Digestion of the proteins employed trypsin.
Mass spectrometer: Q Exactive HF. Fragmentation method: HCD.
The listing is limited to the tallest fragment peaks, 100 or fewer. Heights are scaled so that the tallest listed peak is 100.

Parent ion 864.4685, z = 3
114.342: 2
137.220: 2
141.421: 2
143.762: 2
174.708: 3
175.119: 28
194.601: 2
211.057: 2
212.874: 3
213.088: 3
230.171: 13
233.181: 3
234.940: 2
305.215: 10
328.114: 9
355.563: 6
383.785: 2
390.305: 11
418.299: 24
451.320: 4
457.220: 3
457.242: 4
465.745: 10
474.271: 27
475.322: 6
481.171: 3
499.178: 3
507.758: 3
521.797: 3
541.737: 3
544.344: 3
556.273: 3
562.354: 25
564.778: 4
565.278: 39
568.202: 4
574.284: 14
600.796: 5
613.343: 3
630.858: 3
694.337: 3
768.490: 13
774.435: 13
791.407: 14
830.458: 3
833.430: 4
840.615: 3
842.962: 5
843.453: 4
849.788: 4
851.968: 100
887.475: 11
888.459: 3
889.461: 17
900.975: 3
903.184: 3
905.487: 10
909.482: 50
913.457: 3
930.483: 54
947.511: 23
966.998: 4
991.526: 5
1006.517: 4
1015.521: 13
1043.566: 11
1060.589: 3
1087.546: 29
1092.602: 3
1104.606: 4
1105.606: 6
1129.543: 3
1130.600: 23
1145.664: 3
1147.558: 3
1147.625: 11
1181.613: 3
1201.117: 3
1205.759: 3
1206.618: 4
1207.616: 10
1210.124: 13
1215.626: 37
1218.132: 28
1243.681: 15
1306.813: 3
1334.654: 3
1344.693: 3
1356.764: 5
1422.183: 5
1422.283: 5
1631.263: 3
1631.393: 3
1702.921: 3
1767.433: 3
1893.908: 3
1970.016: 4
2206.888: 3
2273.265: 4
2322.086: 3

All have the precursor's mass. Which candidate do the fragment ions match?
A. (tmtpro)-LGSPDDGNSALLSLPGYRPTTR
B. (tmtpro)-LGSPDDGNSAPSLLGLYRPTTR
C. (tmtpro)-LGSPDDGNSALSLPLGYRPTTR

Selected: A, (tmtpro)-LGSPDDGNSALLSLPGYRPTTR. Matched b and y ions stand at 18 for A, 14 for B and 16 for C.

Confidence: almost certain, 99%
Annotation: 851.97: y_16^2; 930.48: y_8-17; 909.48: y_17^2; 1087.55: y_21^2; 175.12: y_1; 474.27: y_4; 562.35: b_3; 418.30: b_1; 947.51: y_8; 1130.60: y_10-17; 889.46: b_6; 1243.68: y_11-17; 1015.52: y_19^2; 774.44: b_5; 390.31: a_1; 1043.57: y_9-17; 1147.63: y_10; 465.75: y_8-17^2; 305.22: tag ion; 328.11: internal PDD; 475.32: b_2; 842.96: y_16-18^2; 1356.76: y_12-17; 833.43: y_7-17; 843.45: y_16-17^2; 1006.52: y_19-18^2; 457.24: y_4-17; 967.00: y_18^2; 213.09: internal PD; 900.98: y_17-17^2; 544.34: b_3-18; 613.34: y_5-17; 1129.54: b_9-18; 1147.56: b_9; 1060.59: y_9; 1702.92: y_16; 521.80: y_9-18^2; 630.86: y_11^2; 499.18: internal PDDGN